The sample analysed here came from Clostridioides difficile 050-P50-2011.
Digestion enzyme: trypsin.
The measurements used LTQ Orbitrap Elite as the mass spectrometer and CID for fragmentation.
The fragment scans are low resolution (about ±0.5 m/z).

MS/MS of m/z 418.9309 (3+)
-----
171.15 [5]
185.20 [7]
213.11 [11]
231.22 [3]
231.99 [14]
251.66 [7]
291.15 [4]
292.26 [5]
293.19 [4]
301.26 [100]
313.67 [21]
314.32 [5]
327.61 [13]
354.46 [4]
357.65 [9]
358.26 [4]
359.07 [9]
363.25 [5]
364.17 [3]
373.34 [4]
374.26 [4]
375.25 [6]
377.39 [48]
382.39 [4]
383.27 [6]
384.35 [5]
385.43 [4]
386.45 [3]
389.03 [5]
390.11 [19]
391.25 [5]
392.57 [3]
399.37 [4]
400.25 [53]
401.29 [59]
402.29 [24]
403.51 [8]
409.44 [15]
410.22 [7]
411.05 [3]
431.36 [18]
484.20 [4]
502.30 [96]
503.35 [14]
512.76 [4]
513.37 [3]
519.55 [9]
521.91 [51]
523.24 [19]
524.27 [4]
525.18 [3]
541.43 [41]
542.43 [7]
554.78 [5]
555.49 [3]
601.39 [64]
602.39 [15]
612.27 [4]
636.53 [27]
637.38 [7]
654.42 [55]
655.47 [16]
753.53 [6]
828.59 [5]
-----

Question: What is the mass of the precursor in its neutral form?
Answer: It is 1253.771 Da, since (m/z − 1.00728) × 3 gives that value.

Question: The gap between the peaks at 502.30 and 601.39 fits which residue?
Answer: The gap equals 99.09 and corresponds to valine (V), which has a residue mass of 99.07.

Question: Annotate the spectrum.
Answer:
y4+: 431.36
y5+: 502.30
y6+: 601.39
y6++: 301.26
y7++: 357.65
y9+: 828.59
y11++: 521.91
b2+: 213.11
b3+: 314.32
b6+: 541.43
b7+: 654.42
b7++: 327.61
b8+: 753.53
b8++: 377.39
b11++: 519.55
b6-H2O+: 523.24
a2+: 185.20
y5+ iso1: 503.35
b6-H2O+ iso1: 524.27
b6+ iso1: 542.43
y6+ iso1: 602.39
b7+ iso1: 655.47

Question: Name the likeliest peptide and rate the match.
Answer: VITIGGIVANVAK
Confidence: very high
Other possibilities: none close

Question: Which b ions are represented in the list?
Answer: b2, b3, b6, b7, b8 and b11.

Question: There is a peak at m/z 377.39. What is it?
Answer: You are looking at b8++ at m/z 377.39, which corresponds to the first 8 residues (VITIGGIV), charge 2+.

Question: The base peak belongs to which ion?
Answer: m/z 301.26 is identified as y6++, representing the last 6 residues (VANVAK), charge 2+.